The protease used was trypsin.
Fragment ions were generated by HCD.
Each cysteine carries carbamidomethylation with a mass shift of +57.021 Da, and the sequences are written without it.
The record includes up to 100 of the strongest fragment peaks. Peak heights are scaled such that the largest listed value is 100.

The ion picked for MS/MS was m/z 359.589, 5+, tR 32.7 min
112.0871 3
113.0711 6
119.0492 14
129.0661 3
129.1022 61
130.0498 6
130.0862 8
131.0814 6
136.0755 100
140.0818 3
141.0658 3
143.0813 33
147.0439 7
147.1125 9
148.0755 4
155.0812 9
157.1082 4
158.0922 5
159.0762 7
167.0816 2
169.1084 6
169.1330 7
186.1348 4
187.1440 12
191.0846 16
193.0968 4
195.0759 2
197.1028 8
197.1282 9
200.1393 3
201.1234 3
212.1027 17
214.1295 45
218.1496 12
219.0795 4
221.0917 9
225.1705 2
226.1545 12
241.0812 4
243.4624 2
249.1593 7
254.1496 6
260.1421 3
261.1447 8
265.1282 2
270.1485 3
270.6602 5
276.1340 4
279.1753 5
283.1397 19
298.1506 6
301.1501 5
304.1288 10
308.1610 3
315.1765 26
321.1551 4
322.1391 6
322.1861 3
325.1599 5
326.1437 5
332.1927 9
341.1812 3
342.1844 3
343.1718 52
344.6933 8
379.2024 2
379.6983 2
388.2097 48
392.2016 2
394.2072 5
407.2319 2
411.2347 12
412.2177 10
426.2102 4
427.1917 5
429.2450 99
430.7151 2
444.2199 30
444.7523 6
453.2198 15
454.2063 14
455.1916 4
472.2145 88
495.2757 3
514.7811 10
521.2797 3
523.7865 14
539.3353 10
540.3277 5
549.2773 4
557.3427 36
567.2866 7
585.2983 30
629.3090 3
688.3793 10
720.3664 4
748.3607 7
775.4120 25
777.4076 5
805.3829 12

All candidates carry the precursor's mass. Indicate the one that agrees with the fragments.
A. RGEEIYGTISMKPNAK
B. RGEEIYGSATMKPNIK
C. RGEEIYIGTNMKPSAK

A, i.e. RGEEIYGTISMKPNAK. Count of matched b and y ions: 19 for A, 9 for B and 11 for C.

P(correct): 0.99
Fragment ions: 112.09: immonium R-17 | 129.10: y1-18 | 130.09: y1-17 | 131.08: int GT-28 | 136.08: immonium Y | 141.07: int GT-18 | 147.11: y1 | 159.08: int GT | 186.13: a2 | 191.08: int SM-28 | 193.10: int YG-28 | 197.10: b2-17 | 200.14: y2-18 | 201.12: y2-17 | 212.10: int PN | 214.13: b2 | 218.15: y2 | 219.08: int SM | 221.09: int YG | 226.15: int KP | 260.14: int MK | 270.66: y5-17^2 | 279.18: y5^2 | 283.14: int PNA | 304.13: int YGT-18 | 315.18: a3 | 322.14: int YGT | 325.16: b3-18 | 326.14: b3-17 | 332.19: y3 | 343.17: b3 | 344.69: y6^2 | 379.20: y7-18^2 | 379.70: y7-17^2 | 388.21: y7^2 | 411.23: y4-18 | 412.22: y4-17 | 429.25: y4 | 444.22: a4 | 444.75: y8^2 | 454.21: b4-18 | 455.19: b4-17 | 472.21: b4 | 495.28: y9^2 | 514.78: y10-18^2 | 523.79: y10^2 | 557.34: y5 | 567.29: b5-18 | 585.30: b5 | 688.38: y6 | 720.37: a6 | 748.36: b6 | 775.41: y7 | 805.38: b7